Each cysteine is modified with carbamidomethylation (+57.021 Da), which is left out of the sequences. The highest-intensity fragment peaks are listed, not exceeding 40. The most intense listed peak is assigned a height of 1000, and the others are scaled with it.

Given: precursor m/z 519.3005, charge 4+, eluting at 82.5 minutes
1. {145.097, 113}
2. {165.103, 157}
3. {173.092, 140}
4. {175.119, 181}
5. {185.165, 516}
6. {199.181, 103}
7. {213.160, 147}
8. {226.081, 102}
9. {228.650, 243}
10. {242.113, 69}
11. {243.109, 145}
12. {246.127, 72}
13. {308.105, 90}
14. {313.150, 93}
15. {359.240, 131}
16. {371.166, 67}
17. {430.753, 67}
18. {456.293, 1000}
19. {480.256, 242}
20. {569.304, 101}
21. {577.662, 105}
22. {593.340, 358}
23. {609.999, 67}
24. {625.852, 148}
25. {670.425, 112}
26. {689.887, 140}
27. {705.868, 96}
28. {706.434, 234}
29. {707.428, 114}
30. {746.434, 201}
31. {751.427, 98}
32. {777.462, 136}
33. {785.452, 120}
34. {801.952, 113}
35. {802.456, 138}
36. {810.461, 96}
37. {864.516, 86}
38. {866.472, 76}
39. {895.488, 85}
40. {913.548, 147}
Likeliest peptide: VLNQQLTNHIKDTLPALR
Match probability: 0.99
PTMs: none
Elemental formula: C91H156N28O27
Mass error: +1.6 ppm
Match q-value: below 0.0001
Protein's organism: Nematostella vectensis
Order not fixed by the main ion series: V1-L2, N3-Q4, T7-I10, T13-L14, A16-L17
Peak identities: 175.119 is y1, 359.240 is y3, 456.293 is y4, 228.650 is y4²⁺, 670.425 is y6, 785.452 is y7, 913.548 is y8, 689.887 is y12²⁺, 746.434 is y13²⁺, 810.461 is y14²⁺, 213.160 is b2, 801.952 is y14-NH3²⁺, 185.165 is a2, 243.109 is NQ internal, 371.166 is NQQ internal, 802.456 is y14-NH3²⁺ iso1

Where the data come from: The sample was obtained from Nematostella vectensis. The peptides come from proteins digested with trypsin. Recorded with HCD fragmentation (instrument: Q Exactive).